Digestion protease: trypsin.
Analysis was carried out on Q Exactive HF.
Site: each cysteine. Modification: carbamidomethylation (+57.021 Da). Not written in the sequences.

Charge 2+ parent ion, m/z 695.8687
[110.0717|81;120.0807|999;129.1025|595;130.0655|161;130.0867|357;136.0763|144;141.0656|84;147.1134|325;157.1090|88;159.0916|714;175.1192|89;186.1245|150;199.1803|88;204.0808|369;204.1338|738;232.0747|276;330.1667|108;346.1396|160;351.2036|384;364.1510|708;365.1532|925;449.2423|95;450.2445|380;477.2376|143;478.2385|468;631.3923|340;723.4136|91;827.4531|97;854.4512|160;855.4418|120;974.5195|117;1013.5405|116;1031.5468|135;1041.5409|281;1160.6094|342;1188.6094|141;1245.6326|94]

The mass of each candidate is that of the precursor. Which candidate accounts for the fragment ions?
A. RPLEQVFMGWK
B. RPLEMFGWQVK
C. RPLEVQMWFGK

Chosen: C (RPLEVQMWFGK). Matches among the b and y ions: 2 for A, 1 for B and 5 for C.

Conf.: confident, 99%
Interpreted peaks:
* 147.1134 = y1
* 204.1338 = y2
* 351.2036 = y3
* 723.4136 = b6
* 854.4512 = b7
* 129.1025 = y1-H2O
* 130.0867 = y1-NH3
* 186.1245 = y2-H2O
* 120.0807 = F immonium
* 159.0916 = W immonium